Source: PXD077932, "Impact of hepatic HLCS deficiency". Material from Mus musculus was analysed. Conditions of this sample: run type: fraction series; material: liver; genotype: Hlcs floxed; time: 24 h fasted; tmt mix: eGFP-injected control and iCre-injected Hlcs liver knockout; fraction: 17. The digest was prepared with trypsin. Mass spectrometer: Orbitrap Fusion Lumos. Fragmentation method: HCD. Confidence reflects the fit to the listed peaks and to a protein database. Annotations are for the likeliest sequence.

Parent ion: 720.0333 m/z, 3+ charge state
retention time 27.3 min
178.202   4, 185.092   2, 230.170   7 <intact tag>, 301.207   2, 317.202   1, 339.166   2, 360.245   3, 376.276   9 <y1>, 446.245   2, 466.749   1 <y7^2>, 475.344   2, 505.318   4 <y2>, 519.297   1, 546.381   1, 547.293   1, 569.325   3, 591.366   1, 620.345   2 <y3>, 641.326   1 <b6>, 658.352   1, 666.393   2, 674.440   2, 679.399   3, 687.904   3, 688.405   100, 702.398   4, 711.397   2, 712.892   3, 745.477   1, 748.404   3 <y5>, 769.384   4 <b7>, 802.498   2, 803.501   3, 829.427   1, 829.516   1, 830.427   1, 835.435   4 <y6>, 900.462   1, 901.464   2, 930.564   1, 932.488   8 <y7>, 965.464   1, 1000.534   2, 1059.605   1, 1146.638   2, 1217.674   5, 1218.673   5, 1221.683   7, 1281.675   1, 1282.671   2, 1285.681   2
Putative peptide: TPVQSQQPSATTPSGADEK[+229.1629]
ID confidence: fairly high, 90%
Also possible: none close
Chemical formula: C87[13C]4H149N24[15N]O35
Calculated mass: 2157.0752 Da
Intensity explained: 19%
Source protein: 26S proteasome non-ATPase regulatory subunit 2 (Psmd2, Q8VDM4)
Species: Mus musculus
Residues whose order the peaks leave open: T1-Q6, P8-T12, G15-A16